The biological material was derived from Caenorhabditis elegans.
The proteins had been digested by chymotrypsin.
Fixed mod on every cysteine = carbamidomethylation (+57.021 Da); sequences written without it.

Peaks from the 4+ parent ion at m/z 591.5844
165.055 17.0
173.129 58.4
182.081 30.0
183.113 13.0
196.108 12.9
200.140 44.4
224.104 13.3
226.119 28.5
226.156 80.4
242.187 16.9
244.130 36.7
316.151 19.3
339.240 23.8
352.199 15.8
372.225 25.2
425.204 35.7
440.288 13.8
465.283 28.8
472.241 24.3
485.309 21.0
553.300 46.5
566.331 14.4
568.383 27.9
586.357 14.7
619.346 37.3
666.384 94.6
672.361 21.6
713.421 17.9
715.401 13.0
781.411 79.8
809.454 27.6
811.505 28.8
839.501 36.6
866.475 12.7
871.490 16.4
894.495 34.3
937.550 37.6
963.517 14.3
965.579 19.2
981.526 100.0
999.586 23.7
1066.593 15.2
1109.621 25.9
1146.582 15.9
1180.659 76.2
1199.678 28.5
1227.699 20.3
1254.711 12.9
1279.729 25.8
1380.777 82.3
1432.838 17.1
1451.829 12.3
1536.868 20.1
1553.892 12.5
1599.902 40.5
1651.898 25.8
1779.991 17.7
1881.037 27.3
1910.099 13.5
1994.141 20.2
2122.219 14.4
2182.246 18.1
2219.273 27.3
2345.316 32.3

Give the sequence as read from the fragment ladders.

The precursor ion (m/z 591.5844, charge 4+) has a neutral mass of 2362.308 Da.

With water plus a proton (19.018) as the starting point, the y ladder from the C-terminus reads:
y1 182.081: +163.063 = Y
y3 425.204: +243.123 = a gap, perhaps D + K, or R + S
y4 553.300: +128.096 = K
y5 666.384: +113.084 = L/I
y6 781.411: +115.027 = D
y7 894.495: +113.084 = L/I
y8 981.526: +87.031 = S
y9 1109.621: +128.095 = K
y10 1180.659: +71.038 = A
y11 1279.729: +99.070 = V
y12 1380.777: +101.048 = T
y? 1536.868: +156.091 = a gap, perhaps R, or G + V
y? 1651.898: +115.030 = D
y? 1779.991: +128.093 = K
y? 1881.037: +101.046 = T
y? 2122.219: +241.182 = a gap, perhaps K + L/I
y? 2219.273: +97.054 = P
From the last y ion to the intact peptide (MH+): 144.04 = a gap, perhaps G + S

Start at 1.007 (a proton) and follow the b series from the N-terminus:
b? 1254.711: +1253.704 = an open gap
b? 2182.246: +927.535 = an open gap
Last b -> MH+ - H2O (whole peptide): 163.06 = Y

These steps get as far as (144.04 Da)P(241.182 Da)TKD(156.091 Da)TVAKSLDLK(243.123 Da)Y, leaving the gaps open. Leu and Ile weigh the same, so both are written L.

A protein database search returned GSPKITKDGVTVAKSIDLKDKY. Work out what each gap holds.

144.04 Da is GS, whose residues add up to 144.053.
241.182 Da is KI, whose residues add up to 241.179.
156.091 Da is GV, whose residues add up to 156.090.
243.123 Da is DK, whose residues add up to 243.122.
The peptide's calculated mass is 2362.311 Da.

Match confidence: 99%
Peak annotations: 182.08 = y(1), 200.14 = AK internal, 224.10 = b(3)-H2O, 226.16 = PK internal, 242.19 = KI internal, 244.13 = KD internal, 316.15 = SID internal, 339.24 = PKI internal, 352.20 = b(4)-H2O, 372.23 = KDK internal, 425.20 = y(3), 440.29 = PKIT internal, 465.28 = b(5)-H2O, 472.24 = DLKD internal, 485.31 = LKDK internal, 553.30 = y(4), 566.33 = b(6)-H2O, 568.38 = PKITK internal, 619.35 = b(13)-NH3++, 666.38 = y(5), 781.41 = y(6), 809.45 = b(8)-H2O, 866.48 = b(9)-H2O, 894.50 = y(7), 963.52 = y(8)-H2O, 981.53 = y(8), 1066.59 = b(11)-H2O, 1109.62 = y(9), 1180.66 = y(10), 1254.71 = b(13), 1279.73 = y(11), 1380.78 = y(12), 1451.83 = b(15)-H2O, 1536.87 = y(14), 1651.90 = y(15), 1779.99 = y(16), 1881.04 = y(17), 2122.22 = y(19), 2182.25 = b(21), 2219.27 = y(20)